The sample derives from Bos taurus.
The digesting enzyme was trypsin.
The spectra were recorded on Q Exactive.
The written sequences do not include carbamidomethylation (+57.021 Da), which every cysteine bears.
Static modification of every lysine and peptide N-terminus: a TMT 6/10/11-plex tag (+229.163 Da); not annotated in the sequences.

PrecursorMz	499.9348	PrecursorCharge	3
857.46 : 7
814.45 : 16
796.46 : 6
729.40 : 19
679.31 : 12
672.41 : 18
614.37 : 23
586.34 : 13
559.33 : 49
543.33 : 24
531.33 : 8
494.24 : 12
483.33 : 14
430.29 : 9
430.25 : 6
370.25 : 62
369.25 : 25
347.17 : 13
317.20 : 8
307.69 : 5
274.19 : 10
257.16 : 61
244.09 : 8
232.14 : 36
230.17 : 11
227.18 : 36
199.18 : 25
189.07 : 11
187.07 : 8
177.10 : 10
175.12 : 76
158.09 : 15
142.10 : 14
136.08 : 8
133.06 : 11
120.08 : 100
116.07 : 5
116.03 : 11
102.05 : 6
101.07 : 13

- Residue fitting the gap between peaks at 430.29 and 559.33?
  Gap 129.04: glutamate (E), residue mass 129.04.

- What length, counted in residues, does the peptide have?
  It has 11 residues.

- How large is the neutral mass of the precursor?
  It is 1496.783 Da, since (m/z − 1.00728) × 3 gives that value.

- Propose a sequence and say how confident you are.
  SIEIFGQFN[Deamidated]GR
Certainty: confident, 99%

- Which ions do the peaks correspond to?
  101.07: immonium Q
102.05: immonium E
120.08: immonium F
158.09: y1-NH3
175.12: y1
230.17: intact tag
232.14: y2
317.20: b1
347.17: y3
430.29: b2
494.24: y4
531.33: a3
559.33: b3
672.41: b4
679.31: y6

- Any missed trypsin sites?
  Missed sites: 0.